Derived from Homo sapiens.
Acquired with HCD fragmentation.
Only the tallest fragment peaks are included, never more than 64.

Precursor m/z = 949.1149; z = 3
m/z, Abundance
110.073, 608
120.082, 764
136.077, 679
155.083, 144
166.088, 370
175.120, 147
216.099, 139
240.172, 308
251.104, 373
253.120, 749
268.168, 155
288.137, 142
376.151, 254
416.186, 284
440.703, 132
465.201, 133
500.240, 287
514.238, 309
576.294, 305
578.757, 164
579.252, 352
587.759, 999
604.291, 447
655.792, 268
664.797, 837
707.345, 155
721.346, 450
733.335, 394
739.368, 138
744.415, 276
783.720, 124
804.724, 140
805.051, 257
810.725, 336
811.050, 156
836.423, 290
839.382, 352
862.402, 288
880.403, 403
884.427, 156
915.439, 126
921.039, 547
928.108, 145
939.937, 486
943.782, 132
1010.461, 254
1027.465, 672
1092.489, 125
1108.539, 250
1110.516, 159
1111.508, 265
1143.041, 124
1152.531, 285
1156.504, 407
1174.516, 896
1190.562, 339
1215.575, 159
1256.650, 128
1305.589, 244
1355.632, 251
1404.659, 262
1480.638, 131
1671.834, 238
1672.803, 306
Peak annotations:
166.088,y1 +F
253.120,y2 +S
416.186,y3 +Y
839.382,y7
1190.562,y10 +THI
1305.589,y11 +D
1404.659,y12 +V
1671.834,y15 +PGL
836.423,y15²⁺
604.291,b5
733.335,b6 +E
880.403,b7 +F
440.703,b7²⁺
1027.465,b8 +F
514.238,b8²⁺
1174.516,b9 +M[Oxidation]
587.759,b9²⁺
664.797,b11²⁺ +PG
721.346,b12²⁺ +L
1215.575,b21²⁺
862.402,b7-H2O
1110.516,b9-CH4SO
1156.504,b9-H2O
578.757,b9-H2O²⁺
655.792,b11-H2O²⁺
576.294,a5
155.083,int PG
216.099,int SQ
251.104,int YS
268.168,int PGL
110.073,imm H
120.082,imm F
136.077,imm Y
Call: ELSHHEFFM[Oxidation]PGLVDTHIHASQYSF, probability 0.99
Molecular formula: C130H181N33O38S; Precursor mass error: +9.2 ppm; Protein: Guanine deaminase (GDA, Q9Y2T3); Precursor neutral mass: 2844.323 Da